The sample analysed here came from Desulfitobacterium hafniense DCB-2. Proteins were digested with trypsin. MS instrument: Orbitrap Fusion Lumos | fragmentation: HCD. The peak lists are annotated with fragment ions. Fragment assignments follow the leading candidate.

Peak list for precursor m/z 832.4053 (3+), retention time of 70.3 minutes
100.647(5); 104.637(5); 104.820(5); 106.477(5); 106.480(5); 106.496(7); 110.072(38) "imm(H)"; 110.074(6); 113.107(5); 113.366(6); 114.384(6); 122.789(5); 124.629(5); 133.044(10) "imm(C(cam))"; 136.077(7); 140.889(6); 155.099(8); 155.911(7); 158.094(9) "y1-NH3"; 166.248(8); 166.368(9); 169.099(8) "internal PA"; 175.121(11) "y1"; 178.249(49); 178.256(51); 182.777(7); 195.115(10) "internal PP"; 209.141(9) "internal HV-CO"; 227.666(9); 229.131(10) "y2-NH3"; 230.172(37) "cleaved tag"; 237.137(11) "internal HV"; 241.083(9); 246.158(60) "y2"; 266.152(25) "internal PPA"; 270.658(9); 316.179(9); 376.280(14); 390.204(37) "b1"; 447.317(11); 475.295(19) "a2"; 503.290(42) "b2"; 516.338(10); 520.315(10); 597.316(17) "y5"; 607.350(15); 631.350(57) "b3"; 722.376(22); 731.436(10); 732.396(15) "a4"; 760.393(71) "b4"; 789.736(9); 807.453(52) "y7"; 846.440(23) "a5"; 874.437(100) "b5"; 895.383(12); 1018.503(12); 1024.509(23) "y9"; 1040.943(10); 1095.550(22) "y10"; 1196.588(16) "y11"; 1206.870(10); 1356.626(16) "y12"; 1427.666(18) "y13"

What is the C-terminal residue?
R (arginine).

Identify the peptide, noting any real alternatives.
(+229.16)-C(+57.02)IQENPPAC(+57.02)TAGC(+57.02)PIHVDAR (0.99)

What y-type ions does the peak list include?
y1, y2, y5, y7, y9, y10, y11, y12 and y13.

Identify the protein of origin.
FAD dependent oxidoreductase (Dhaf_3145, B8G1B5), residues 17 to 36.